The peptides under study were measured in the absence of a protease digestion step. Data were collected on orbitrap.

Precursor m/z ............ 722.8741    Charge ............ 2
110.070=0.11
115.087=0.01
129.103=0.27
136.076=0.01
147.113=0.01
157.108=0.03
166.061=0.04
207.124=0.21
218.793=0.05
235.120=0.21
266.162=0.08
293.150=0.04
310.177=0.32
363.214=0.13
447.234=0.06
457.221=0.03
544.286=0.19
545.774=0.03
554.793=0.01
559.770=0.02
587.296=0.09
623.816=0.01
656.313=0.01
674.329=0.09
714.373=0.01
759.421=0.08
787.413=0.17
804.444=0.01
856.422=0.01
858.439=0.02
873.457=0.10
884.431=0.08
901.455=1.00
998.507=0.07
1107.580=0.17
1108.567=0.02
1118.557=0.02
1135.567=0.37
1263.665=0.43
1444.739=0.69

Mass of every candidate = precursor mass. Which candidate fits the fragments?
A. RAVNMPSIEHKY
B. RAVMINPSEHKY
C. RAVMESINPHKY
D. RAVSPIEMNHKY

Option C, RAVMESINPHKY. Per candidate, the matched b and y ions number 7 for A, 6 for B, 12 for C and 6 for D.

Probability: 0.99
Labelled peaks:
| m/z | ion |
|---|---|
| 110.070 | imm. H |
| 136.076 | imm. Y |
| 207.124 | PH-CO internal |
| 235.120 | PH internal |
| 266.162 | HK internal |
| 293.150 | y2-NH3 |
| 310.177 | y2 |
| 363.214 | PHK internal |
| 447.234 | y3 |
| 544.286 | y4 |
| 559.770 | y9²⁺ |
| 587.296 | b5 |
| 623.816 | b11-NH3²⁺ |
| 656.313 | b6-H2O |
| 674.329 | b6 |
| 759.421 | a7 |
| 787.413 | b7 |
| 858.439 | y7 |
| 873.457 | a8 |
| 884.431 | b8-NH3 |
| 901.455 | b8 |
| 998.507 | b9 |
| 1135.567 | b10 |
| 1263.665 | b11 |
| 1444.739 | parent |